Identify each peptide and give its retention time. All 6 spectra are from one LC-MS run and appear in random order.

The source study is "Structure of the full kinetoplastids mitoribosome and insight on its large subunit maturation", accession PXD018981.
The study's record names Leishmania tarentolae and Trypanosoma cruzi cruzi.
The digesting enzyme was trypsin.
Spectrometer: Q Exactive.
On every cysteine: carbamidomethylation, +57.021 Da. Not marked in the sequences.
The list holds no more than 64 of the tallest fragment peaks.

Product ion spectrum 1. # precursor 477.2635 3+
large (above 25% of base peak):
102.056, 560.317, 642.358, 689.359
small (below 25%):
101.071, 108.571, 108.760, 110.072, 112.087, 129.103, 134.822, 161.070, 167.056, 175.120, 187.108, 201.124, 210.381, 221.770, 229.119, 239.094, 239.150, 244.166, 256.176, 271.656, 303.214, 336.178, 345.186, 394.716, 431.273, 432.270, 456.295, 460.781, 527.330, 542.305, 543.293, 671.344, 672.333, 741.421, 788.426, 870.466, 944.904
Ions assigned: y1 +R at 175.120 | y2 +K at 303.214 | y3 +Q at 431.273 | y4 +E at 560.317 | y5 +E at 689.359 | y5^2 at 345.186 | y6 +V at 788.426 | y6^2 at 394.716 | b2 +VR at 256.176 | b4 +VT at 456.295 | b5 +A at 527.330 | b6 +D at 642.358 | b7 +V at 741.421 | b8 +E at 870.466 | y4-H2O at 542.305 | y4-NH3 at 543.293 | y4-H2O^2 at 271.656 | y5-H2O at 671.344 | y5-NH3 at 672.333 | y5-H2O^2 at 336.178 | b2-NH3 at 239.150 | internal VT at 201.124 | internal VE at 229.119 | immonium Q at 101.071 | immonium E at 102.056 | immonium R-NH3 at 112.087
Putative IDs:
1. VRVTADVEEQKR | 99%
RT: 36.3 min

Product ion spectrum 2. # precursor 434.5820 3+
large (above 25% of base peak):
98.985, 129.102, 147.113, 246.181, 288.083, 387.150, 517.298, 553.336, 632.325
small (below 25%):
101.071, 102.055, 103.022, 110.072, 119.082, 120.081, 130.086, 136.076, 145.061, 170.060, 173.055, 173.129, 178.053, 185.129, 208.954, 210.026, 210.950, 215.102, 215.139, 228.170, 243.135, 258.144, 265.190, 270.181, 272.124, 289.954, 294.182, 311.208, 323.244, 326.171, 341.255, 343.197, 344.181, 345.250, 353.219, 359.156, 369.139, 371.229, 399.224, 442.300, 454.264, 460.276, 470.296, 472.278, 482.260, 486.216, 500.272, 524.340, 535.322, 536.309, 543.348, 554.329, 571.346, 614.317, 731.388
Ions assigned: y1 +K at 147.113 | y2 +V at 246.181 | y3 +V at 345.250 | y3^2 at 173.129 | y4 +D at 460.276 | y5 +G at 517.298 | y6 +D at 632.325 | y7 +V at 731.388 | b2 +VK at 228.170 | b3 +I at 341.255 | b4 +E at 470.296 | b5 +T at 571.346 | y1-H2O at 129.102 | y1-NH3 at 130.086 | y5-NH3 at 500.272 | y6-H2O at 614.317 | b3-H2O at 323.244 | b5-H2O at 553.336 | a4 at 442.300 | a5 at 543.348 | internal DG-CO at 145.061 | internal DG at 173.055 | internal VD at 215.102 | internal IE-CO at 215.139 | internal IE at 243.135 | internal VDG at 272.124 | internal DGD at 288.083 | internal IET-H2O at 326.171 | internal IET at 344.181 | internal KIE-H2O at 353.219 | internal KIE at 371.229 | internal VDGD at 387.150 | internal KIET at 472.278 | immonium E at 102.055
Putative IDs:
1. VKIETVDGDVVK | 99%
RT: 64.2 min

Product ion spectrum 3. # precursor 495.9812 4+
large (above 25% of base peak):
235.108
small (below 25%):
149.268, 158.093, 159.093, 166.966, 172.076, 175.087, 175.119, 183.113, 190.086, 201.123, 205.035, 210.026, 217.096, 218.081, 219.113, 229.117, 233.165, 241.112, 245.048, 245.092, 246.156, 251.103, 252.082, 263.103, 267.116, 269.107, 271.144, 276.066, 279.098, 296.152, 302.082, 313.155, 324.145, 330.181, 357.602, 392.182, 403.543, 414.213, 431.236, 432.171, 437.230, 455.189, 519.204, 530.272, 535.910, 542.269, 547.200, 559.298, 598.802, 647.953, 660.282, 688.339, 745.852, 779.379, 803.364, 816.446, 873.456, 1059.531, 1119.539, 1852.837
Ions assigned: y1 +R at 175.119 | y2 +A at 246.156 | y4 +GQ at 431.236 | y5 +Q at 559.298 | y6 +E at 688.339 | y8 +GK at 873.456 | y8^2 at 437.230 | y9 +W at 1059.531 | y9^2 at 530.272 | y10^2 +H at 598.802 | y12^2 +YM at 745.852 | y13^2 +D at 803.364 | y13^3 at 535.910 | b2 +DF at 263.103 | y1-NH3 at 158.093 | y4-NH3 at 414.213 | y5-NH3 at 542.269 | b2-H2O at 245.092 | a2 at 235.108 | internal ID-CO at 201.123 | internal ID at 229.117 | internal MH-CO at 241.112 | internal DY-CO at 251.103 | internal MH at 269.107 | internal DY at 279.098 | internal HW-CO at 296.152 | internal HW at 324.145 | internal IDY at 392.182 | internal YMH at 432.171 | internal MHW at 455.189 | internal DYMH at 547.200 | immonium W at 159.093
Putative IDs:
1. DFIDYMHWGKEQGQAR | 99%
RT: 112.1 min

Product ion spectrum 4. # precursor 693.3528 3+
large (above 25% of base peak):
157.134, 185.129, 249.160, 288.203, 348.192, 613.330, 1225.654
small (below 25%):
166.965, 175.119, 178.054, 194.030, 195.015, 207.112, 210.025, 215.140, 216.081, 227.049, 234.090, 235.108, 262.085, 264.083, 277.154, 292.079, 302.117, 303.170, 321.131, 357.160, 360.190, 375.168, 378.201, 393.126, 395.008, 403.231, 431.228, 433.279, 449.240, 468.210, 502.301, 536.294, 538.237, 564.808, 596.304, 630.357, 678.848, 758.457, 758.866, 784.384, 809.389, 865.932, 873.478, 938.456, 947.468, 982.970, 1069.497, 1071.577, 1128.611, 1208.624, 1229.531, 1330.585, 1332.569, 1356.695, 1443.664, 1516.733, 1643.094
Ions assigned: y1 +R at 175.119 | y2 +I at 288.203 | y3 +D at 403.231 | y4 +V at 502.301 | y5 +Q at 630.357 | y6 +K at 758.457 | y7 +D at 873.478 | y9 +PT at 1071.577 | y9^2 at 536.294 | y10 +G at 1128.611 | y10^2 at 564.808 | y11 +P at 1225.654 | y11^2 at 613.330 | y12 +M at 1356.695 | y12^2 at 678.848 | y13 +C at 1516.733 | y13^2 at 758.866 | y14^2 +T at 809.389 | y15^2 +I at 865.932 | y16^2 +Y at 947.468 | b2 +IA at 185.129 | b3 +Y at 348.192 | y11-NH3 at 1208.624 | y16-H2O^2 at 938.456 | a2 at 157.134 | internal AY-CO at 207.112 | internal IT at 215.140 | internal TC-CO at 234.090 | internal AY at 235.108 | internal YI-CO at 249.160 | internal TC at 262.085 | internal CM-CO at 264.083 | internal YI at 277.154 | internal CM at 292.079 | internal ITC-H2O at 357.160 | internal YIT-H2O at 360.190 | internal ITC at 375.168 | internal YIT at 378.201 | internal TCM at 393.126 | internal AYIT at 449.240 | internal PGPTD at 468.210 | internal YITC at 538.237 | internal PGPTDK at 596.304
Putative IDs:
1. IAYITCMPGPTDKQVDIR | 99%
RT: 102.2 min

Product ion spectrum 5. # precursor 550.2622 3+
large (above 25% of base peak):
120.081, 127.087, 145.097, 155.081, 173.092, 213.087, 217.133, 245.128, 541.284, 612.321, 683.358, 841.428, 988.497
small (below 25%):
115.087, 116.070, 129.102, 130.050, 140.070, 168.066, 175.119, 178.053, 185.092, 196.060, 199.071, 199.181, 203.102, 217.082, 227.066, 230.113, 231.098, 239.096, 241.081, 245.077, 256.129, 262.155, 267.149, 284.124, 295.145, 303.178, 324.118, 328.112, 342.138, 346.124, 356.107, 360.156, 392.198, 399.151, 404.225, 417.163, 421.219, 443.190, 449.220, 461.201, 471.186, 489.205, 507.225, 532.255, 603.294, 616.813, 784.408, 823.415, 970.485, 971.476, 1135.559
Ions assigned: y1 +R at 175.119 | y2 +Q at 303.178 | y3 +T at 404.225 | y4 +H at 541.284 | y5 +A at 612.321 | y6 +A at 683.358 | y7 +T at 784.408 | y8 +G at 841.428 | y8^2 at 421.219 | y9 +F at 988.497 | y10 +F at 1135.559 | y11^2 +P at 616.813 | b2 +AT at 173.092 | b4 +ED at 417.163 | y8-H2O at 823.415 | y9-H2O at 970.485 | y9-NH3 at 971.476 | b2-H2O at 155.081 | b3-H2O at 284.124 | b4-H2O at 399.151 | a2 at 145.097 | internal DP-CO at 185.092 | internal TE-CO at 203.102 | internal DP at 213.087 | internal ED-CO at 217.082 | internal PF-CO at 217.133 | internal ED-H2O at 227.066 | internal TQ at 230.113 | internal TE at 231.098 | internal ED at 245.077 | internal PF at 245.128 | internal FF-CO at 267.149 | internal FF at 295.145 | internal TED-H2O at 328.112 | internal TED at 346.124 | internal DPF at 360.156 | internal PFF at 392.198 | internal PFFG at 449.220 | internal DPFF at 507.225 | immonium F at 120.081
Putative IDs:
1. ATEDPFFGTAAHTQR | 99%
RT: 76.1 min

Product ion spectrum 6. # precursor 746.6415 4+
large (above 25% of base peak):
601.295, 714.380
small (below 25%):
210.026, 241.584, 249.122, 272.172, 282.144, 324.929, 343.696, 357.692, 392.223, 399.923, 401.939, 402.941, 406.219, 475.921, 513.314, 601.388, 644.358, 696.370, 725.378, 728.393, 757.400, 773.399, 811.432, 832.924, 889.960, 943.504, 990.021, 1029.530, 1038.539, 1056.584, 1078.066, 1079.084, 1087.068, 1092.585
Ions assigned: y2 +PR at 272.172 | y4 +QL at 513.314 | y5 +M at 644.358 | y6 +E at 773.399 | y8 +GL at 943.504 | y9 +L at 1056.584 | y14^2 at 832.924 | y15^2 +N at 889.960 | y17^2 +SL at 990.021 | y18^2 +P at 1038.539 | y19^2 +P at 1087.068 | y20^3 +P at 757.400 | b5 at 601.295 | b6 +L at 714.380 | b6^2 at 357.692 | b7 +P at 811.432 | b7^2 at 406.219 | y18-H2O^2 at 1029.530 | y19-H2O^2 at 1078.066 | b6-H2O at 696.370 | internal PPS at 282.144
Putative IDs:
1. IRSEDLPPPSLNAERHDLGLEMQLPR | 99%
RT: 116.2 min